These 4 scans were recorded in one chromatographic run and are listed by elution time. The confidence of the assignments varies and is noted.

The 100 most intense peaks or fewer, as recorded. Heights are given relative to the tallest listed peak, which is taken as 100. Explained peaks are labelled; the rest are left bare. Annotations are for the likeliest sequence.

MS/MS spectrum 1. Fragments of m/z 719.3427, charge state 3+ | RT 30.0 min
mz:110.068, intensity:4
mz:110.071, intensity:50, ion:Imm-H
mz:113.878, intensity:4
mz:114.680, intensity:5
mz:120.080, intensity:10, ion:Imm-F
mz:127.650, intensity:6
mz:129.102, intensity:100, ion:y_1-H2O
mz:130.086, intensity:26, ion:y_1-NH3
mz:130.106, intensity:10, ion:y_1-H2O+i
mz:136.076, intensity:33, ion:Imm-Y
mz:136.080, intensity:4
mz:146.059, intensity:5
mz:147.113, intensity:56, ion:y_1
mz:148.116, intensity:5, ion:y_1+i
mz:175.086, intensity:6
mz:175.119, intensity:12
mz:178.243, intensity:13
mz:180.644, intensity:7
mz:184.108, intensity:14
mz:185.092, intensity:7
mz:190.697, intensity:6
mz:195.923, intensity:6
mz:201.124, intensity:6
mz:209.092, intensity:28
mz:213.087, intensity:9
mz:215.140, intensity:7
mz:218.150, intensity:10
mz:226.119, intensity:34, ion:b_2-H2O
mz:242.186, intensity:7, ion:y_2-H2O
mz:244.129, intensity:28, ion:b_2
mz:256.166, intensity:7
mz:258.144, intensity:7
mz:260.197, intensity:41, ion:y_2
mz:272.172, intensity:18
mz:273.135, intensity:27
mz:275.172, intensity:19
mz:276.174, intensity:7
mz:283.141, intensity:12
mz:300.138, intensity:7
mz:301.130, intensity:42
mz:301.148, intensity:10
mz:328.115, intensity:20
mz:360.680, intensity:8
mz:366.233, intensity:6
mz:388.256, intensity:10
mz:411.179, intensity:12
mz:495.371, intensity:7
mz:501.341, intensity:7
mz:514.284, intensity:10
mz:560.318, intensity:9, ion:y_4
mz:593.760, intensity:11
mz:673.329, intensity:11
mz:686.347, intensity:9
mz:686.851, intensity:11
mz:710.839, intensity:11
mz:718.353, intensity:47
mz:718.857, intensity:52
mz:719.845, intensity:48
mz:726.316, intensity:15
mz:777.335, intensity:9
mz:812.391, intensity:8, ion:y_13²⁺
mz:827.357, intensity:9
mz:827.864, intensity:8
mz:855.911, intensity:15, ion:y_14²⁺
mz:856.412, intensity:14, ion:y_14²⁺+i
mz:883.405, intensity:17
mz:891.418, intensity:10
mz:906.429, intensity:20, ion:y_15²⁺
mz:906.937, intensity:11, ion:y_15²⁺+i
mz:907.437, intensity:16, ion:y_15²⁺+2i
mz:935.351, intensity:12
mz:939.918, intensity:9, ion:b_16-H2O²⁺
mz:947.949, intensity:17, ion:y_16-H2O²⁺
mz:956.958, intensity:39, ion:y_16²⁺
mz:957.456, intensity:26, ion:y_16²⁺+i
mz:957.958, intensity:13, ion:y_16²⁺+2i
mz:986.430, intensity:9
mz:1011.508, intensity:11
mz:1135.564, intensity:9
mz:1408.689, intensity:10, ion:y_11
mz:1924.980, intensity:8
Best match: DKTTSSQYGDELRDH(+15.99)FLK (0.40)
Measured neutral mass: 2155.006 Da

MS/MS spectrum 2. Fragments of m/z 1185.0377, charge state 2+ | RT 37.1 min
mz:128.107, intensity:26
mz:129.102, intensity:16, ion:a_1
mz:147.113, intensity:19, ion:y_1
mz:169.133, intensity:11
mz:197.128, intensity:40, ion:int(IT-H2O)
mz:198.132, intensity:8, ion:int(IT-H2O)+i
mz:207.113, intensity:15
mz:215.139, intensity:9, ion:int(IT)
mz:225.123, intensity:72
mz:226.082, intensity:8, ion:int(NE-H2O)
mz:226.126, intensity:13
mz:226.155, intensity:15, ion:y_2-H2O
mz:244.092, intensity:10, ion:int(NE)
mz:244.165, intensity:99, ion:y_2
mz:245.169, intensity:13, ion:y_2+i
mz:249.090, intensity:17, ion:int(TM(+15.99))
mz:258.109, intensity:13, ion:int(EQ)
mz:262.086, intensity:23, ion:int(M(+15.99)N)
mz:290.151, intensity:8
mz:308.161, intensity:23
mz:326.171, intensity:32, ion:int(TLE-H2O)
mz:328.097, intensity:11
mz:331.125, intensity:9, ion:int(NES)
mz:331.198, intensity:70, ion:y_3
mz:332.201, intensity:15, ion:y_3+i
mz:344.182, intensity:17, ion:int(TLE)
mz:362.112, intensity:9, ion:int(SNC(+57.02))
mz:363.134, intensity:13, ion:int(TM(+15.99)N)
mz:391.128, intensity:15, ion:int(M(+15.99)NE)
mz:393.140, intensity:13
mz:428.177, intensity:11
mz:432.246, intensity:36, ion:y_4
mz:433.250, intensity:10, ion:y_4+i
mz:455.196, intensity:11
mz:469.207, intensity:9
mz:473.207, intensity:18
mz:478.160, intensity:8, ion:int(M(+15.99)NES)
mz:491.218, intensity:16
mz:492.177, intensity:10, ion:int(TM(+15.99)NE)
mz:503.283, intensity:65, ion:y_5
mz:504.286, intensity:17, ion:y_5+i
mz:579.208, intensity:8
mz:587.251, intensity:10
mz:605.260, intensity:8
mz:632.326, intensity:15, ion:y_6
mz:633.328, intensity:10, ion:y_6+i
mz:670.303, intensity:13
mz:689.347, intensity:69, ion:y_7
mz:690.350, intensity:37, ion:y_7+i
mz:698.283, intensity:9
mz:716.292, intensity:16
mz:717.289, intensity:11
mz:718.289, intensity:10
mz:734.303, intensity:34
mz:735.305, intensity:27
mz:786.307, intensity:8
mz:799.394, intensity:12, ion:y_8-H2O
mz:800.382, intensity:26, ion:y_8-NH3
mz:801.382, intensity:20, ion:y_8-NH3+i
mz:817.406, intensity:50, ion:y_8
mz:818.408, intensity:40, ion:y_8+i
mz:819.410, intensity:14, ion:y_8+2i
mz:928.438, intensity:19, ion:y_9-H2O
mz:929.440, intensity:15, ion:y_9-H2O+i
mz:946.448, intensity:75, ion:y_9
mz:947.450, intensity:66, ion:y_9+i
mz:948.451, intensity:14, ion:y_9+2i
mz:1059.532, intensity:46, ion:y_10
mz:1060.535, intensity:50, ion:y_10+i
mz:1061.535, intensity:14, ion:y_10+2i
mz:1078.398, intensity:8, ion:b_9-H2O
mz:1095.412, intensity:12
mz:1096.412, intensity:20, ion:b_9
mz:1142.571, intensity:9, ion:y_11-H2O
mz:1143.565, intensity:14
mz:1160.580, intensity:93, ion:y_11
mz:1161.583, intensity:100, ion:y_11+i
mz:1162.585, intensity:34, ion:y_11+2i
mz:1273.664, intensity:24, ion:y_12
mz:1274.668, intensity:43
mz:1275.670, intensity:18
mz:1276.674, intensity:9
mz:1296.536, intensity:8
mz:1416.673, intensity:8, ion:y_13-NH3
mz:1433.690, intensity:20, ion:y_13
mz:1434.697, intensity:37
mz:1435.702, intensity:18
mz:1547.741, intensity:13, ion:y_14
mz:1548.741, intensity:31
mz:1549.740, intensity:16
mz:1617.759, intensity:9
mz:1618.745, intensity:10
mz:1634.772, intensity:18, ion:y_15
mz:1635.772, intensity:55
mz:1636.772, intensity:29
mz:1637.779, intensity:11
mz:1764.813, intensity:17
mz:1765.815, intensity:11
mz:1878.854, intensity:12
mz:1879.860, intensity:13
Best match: (+43.01)-LSTM(+15.99)NESNC(+57.02)ITLEQGEATSPK (0.30)
Measured neutral mass: 2368.061 Da

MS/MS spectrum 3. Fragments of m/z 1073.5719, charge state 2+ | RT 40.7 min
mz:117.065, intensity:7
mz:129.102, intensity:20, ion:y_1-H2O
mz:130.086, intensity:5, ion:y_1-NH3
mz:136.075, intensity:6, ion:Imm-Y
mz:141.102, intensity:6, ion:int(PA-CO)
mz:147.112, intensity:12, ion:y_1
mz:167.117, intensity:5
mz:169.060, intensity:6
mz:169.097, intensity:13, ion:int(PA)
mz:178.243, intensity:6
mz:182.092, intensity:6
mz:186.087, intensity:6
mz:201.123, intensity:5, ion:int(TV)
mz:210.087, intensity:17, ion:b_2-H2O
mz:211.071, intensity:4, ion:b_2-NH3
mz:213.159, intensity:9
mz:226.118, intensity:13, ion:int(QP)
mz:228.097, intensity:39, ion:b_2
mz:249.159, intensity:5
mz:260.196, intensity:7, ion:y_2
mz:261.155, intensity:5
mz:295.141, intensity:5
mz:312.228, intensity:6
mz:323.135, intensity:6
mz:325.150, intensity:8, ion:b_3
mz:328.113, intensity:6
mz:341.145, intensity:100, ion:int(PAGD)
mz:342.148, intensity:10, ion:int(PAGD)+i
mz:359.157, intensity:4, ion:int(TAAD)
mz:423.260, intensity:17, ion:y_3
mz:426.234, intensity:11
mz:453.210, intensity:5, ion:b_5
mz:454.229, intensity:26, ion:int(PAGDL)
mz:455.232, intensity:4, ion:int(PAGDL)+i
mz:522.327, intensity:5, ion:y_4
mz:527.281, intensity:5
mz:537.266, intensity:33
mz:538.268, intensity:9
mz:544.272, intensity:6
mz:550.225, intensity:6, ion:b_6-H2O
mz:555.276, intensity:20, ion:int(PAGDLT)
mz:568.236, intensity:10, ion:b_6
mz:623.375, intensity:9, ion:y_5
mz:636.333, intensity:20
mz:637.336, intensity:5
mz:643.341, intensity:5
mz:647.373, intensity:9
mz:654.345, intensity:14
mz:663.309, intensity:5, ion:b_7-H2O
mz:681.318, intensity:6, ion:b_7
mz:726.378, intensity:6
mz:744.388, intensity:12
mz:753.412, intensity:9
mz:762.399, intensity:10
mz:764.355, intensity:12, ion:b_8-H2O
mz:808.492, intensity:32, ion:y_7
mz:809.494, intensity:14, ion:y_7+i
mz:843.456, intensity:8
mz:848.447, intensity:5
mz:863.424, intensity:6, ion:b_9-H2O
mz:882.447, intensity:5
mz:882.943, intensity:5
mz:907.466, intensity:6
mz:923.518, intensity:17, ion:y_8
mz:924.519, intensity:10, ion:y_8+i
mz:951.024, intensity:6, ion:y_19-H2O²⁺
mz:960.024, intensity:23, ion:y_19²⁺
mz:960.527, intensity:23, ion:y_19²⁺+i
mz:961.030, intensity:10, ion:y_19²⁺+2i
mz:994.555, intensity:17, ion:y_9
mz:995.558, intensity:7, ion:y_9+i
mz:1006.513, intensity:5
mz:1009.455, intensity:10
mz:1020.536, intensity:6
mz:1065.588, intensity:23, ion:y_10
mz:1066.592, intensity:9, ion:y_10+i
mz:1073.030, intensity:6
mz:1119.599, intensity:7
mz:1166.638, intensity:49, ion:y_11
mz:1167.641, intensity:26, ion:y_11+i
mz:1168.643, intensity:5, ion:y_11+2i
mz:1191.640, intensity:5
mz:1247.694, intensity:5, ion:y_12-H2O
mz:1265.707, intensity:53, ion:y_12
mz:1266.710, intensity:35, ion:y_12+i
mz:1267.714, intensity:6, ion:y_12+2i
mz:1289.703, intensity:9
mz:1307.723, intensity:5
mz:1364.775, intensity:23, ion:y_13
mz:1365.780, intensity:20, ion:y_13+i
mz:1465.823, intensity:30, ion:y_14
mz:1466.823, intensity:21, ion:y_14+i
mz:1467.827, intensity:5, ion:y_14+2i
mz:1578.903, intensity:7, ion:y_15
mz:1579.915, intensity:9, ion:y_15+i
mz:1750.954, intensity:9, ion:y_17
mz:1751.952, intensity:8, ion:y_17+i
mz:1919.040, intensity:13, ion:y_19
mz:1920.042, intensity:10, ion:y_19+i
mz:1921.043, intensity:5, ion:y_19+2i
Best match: (+42.01)-GQPAGDLTVVTAADGKTVYLK (0.55)
Measured neutral mass: 2145.129 Da

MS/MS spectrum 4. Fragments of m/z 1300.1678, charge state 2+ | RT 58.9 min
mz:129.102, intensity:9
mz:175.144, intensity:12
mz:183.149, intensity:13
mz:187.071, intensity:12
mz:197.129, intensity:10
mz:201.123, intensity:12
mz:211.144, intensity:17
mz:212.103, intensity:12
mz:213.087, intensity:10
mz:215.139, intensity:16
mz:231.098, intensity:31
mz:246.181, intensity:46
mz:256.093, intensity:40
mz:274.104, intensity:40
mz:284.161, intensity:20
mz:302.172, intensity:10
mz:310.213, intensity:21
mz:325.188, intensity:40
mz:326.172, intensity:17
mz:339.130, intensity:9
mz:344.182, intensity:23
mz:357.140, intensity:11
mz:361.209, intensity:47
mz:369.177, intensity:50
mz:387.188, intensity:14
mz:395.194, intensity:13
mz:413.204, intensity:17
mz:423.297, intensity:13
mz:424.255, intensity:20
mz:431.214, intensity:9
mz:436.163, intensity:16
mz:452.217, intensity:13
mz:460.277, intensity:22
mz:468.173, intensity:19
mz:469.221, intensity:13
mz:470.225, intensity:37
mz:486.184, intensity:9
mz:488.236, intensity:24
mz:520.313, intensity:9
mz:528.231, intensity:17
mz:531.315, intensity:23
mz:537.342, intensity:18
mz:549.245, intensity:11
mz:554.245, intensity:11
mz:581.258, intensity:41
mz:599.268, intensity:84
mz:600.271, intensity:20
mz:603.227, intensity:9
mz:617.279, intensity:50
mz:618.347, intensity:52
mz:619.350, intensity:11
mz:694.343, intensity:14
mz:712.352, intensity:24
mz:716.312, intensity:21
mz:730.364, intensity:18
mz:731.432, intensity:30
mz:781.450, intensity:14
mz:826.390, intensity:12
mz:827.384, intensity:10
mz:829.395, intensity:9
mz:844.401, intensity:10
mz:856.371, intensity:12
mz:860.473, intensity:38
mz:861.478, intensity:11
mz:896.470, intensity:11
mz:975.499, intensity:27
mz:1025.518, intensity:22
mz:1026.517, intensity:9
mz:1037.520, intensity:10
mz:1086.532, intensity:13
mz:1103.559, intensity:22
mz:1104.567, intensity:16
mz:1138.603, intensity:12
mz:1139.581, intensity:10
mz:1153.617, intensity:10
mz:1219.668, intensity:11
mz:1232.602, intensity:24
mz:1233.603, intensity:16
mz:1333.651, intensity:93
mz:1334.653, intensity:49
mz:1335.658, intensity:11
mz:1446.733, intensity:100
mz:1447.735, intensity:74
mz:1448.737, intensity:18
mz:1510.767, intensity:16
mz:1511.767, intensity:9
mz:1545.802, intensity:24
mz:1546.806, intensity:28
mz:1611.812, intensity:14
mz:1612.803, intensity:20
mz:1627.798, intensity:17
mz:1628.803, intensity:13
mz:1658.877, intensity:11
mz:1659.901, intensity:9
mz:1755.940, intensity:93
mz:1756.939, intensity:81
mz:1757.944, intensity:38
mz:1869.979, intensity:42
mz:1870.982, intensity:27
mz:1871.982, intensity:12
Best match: none found
Measured neutral mass: 2598.321 Da

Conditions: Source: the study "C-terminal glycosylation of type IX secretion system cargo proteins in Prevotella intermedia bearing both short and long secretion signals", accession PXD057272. Biological source: Prevotella intermedia ATCC 25611 = DSM 20706. Conditions of this sample: strain: ATCC 25611; medium: brain-heart infusion and tryptic soy broth with hemin, vitamin K and cysteine; time: 24 h growth. Proteins were cut into peptides with trypsin. Recorded on Orbitrap Fusion Lumos.